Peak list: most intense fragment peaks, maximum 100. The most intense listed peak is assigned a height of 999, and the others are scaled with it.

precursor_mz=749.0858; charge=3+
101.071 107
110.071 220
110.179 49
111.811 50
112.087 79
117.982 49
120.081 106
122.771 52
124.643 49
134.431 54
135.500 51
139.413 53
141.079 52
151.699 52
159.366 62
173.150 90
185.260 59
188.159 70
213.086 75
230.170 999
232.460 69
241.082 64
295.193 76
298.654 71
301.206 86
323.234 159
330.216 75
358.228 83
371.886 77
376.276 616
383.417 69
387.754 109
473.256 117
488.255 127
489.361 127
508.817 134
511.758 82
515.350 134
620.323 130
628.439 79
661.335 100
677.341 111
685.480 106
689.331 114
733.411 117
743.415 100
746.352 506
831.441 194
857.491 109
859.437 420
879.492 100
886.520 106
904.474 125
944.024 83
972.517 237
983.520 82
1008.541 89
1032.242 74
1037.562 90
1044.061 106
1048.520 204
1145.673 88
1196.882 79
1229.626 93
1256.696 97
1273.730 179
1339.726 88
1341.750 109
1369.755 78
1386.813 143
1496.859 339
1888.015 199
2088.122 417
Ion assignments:
  230.170 intact tag
  376.276 y1
  746.352 b5
  859.437 b6
  972.517 b7
  831.441 a6
  1273.730 y8
  323.234 y3++
  1386.813 y9
  508.817 y6++
  515.350 y2-NH3
  488.255 b2
  689.331 b4
  387.754 y4++
  101.071 Imm-Q
  886.520 y5-NH3
  743.415 precursor-NH3+++
  661.335 a4
  1256.696 y8-NH3
  1229.626 b9
  1145.673 y7
  944.024 y14++
  112.087 Imm-R-NH3
  628.439 y3-NH3
Likeliest peptide: (+229.16)-EENSGLLQELEELRK(+229.16)
Certainty: confident
PTMs: a TMT 6/10/11-plex tag on the N-terminus and a TMT 6/10/11-plex tag on K15
Formula: C91[13C]8H167N23[15N]2O33
Calculated monoisotopic mass: 2244.2367 Da
Precursor error: -0.5 ppm
Bonds covered: 11 of 14
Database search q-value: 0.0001
Protein: CAP-Gly domain-containing linker protein 1 (CLIP1, P30622)
Position in protein: 1063-1077
Organism: Homo sapiens
Neutral mass: 2244.236 Da

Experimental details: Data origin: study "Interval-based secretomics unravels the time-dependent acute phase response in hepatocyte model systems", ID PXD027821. Biological source: Homo sapiens. Sample conditions: material: secretome (cell culture supernatant). The enzyme used for digestion was trypsin. MS/MS acquired on Q Exactive.